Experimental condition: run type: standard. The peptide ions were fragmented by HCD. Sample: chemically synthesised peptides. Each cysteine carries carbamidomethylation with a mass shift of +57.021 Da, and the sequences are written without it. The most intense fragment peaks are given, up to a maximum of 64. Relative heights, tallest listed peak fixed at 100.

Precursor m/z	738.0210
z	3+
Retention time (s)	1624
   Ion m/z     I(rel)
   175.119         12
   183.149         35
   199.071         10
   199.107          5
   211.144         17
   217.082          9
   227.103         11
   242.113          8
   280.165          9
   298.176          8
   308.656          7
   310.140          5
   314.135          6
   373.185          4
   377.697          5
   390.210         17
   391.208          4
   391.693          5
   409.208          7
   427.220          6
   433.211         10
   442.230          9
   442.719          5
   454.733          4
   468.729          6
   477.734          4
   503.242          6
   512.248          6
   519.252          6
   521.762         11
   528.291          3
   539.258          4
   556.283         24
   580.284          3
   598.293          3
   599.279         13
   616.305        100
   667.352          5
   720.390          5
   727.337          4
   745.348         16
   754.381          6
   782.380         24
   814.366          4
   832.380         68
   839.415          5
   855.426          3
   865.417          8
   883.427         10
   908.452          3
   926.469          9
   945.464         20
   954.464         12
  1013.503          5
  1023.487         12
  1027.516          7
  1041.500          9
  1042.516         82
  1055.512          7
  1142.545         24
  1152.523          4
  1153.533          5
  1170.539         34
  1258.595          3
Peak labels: 175.12 is y1, 183.15 is internal PL-CO, 199.07 is internal SE-H2O, 199.11 is internal PE-CO, 211.14 is internal PL, 217.08 is internal SE, 227.10 is internal PE, 280.17 is internal PLS-H2O, 298.18 is internal PLS, 308.66 is y5(2+), 314.14 is internal SEP, 373.19 is y3-NH3, 390.21 is y3, 391.69 is b7(2+), 427.22 is internal SEPL, 433.21 is b8-H2O(2+), 468.73 is b9-H2O(2+), 477.73 is b9(2+), 512.25 is b10-H2O(2+), 519.25 is y4, 521.76 is y9(2+), 528.29 is a5, 539.26 is b5-NH3, 556.28 is b5, 598.29 is y5-H2O, 599.28 is y5-NH3, 616.31 is y5, 727.34 is y6-H2O, 745.35 is y6, 754.38 is a7, 782.38 is b7, 814.37 is y7-H2O, 832.38 is y7, 855.43 is a8, 865.42 is b8-H2O, 883.43 is b8, 926.47 is a9, 945.46 is y8, 954.46 is b9, 1013.50 is a10, 1023.49 is b10-H2O, 1041.50 is b10, 1042.52 is y9, 1142.55 is a11, 1152.52 is b11-H2O, 1153.53 is b11-H2O+i, 1170.54 is b11, 1258.60 is y11
Sequences that fit:
1. DGLRNPETASEPLSEPESQR, very strong
Mods: none; Formula: C90H146N28O37; Error: +0.4 ppm; Bond coverage: 13 of 19; Precursor neutral mass: 2211.041 Da